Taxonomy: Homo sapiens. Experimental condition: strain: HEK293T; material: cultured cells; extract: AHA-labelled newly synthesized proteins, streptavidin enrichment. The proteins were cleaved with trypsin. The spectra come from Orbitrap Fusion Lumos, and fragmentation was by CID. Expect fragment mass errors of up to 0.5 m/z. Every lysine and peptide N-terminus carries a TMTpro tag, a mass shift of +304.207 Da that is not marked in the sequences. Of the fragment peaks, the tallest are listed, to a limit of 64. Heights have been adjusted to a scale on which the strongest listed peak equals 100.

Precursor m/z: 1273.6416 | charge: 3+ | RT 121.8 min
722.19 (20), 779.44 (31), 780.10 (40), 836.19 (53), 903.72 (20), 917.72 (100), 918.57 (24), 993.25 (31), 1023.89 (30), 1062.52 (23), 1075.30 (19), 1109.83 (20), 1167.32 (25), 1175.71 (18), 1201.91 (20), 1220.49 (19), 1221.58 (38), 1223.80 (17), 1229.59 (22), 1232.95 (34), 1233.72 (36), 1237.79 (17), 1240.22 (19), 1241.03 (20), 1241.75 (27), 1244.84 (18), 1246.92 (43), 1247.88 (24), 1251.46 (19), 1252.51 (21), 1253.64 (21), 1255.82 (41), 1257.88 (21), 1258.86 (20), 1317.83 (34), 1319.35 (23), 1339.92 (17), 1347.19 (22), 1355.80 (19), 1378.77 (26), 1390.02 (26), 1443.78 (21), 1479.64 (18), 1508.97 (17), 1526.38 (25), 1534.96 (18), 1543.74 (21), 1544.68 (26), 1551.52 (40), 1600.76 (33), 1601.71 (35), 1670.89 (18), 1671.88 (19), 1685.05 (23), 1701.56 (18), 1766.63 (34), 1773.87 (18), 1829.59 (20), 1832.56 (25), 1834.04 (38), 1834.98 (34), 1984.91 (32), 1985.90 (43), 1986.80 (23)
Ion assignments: no assignments
Rank 1: unknown
Precursor neutral mass: 3817.903 Da